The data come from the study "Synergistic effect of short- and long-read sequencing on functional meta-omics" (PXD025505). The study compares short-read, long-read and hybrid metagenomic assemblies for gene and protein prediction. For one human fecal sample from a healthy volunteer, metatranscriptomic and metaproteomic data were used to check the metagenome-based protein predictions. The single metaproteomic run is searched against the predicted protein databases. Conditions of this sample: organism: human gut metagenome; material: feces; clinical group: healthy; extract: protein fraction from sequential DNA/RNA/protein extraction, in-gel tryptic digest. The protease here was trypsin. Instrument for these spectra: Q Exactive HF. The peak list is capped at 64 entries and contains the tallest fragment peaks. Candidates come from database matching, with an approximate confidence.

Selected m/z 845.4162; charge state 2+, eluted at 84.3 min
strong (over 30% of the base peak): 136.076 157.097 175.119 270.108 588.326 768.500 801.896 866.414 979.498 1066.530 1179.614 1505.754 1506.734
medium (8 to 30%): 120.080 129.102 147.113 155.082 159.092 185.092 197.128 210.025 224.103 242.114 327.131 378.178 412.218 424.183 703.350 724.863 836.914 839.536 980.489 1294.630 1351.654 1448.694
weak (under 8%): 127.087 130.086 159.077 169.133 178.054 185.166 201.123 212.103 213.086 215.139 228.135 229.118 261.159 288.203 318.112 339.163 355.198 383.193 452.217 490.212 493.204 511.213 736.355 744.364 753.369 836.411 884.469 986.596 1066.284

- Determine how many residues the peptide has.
  Length: 15 residues.

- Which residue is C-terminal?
  R = arginine.

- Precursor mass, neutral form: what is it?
  Multiplying (m/z − 1.00728) by 2 gives a neutral mass of 1688.818 Da.

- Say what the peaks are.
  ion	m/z
int. PG-CO	127.09
immonium Y	136.08
int. PG	155.08
a2	157.10
immonium W	159.09
y1	175.12
b2	185.09
int. LS	201.12
int. GPG	212.10
b3-H2O	224.10
int. DL	229.12
b3	242.11
int. PGD	270.11
y2	288.20
int. GPGD	327.13
b4	339.16
b5-H2O	378.18
int. PGDL	383.19
int. PGPGD	424.18
b6-H2O	493.20
b6	511.21
y4	588.33
y5	703.35
y12++	724.86
y13-H2O++	744.36
y13++	753.37
y14++	801.90
precursor-H2O++	836.41
precursor-NH3++	836.91
y6	866.41
y7	979.50
y8	1066.53
y9	1179.61
y10	1294.63
y11	1351.65
y12	1448.69
y13	1505.75

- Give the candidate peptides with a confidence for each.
  SPGPGDLSIYDNWIR
Conf.: 99%

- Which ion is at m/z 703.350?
  m/z 703.350 = y5; the last 5 residues (DNWIR), charge 1+.

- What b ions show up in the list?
  b2, b3, b4 and b6.

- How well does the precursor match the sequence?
  Calculation gives m/z 845.4152, hence an error of +1.2 ppm.

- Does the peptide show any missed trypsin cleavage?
  Count: 0.